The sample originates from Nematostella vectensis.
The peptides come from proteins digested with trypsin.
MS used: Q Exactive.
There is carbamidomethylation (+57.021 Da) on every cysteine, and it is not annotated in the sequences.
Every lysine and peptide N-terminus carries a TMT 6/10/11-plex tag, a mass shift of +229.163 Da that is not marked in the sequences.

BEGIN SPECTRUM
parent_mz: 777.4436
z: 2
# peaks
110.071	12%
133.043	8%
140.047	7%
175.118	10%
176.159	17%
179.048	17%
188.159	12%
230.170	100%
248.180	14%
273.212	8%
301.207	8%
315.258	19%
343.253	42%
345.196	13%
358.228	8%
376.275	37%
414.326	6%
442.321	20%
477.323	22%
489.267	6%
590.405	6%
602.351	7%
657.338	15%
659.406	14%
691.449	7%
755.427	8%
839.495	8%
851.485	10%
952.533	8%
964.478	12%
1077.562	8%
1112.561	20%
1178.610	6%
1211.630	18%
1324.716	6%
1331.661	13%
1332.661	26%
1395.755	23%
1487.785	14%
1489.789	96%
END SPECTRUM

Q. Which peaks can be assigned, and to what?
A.
tag ion: 230.170
b1: 343.253
y1: 376.275
y2: 477.323
b2: 442.321
y7: 1112.561
a1: 315.258
y8: 1211.630
b6: 964.478
y5: 851.485
b7: 1077.562
y6: 952.533
Imm-C(cam): 133.043
b3: 602.351
y4: 691.449
b8: 1178.610
a2: 414.326
y3: 590.405

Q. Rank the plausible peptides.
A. LVCTCTITK, probability 99%

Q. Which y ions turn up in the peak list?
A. y1, y2, y3, y4, y5, y6, y7 and y8.

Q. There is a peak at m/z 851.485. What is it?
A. That's y5 at m/z 851.485, in other words the last 5 residues (CTITK), charge 1+.

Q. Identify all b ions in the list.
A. b1, b2, b3, b6, b7 and b8.

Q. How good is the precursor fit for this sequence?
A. Calculated m/z: 777.4434; error: +0.2 ppm.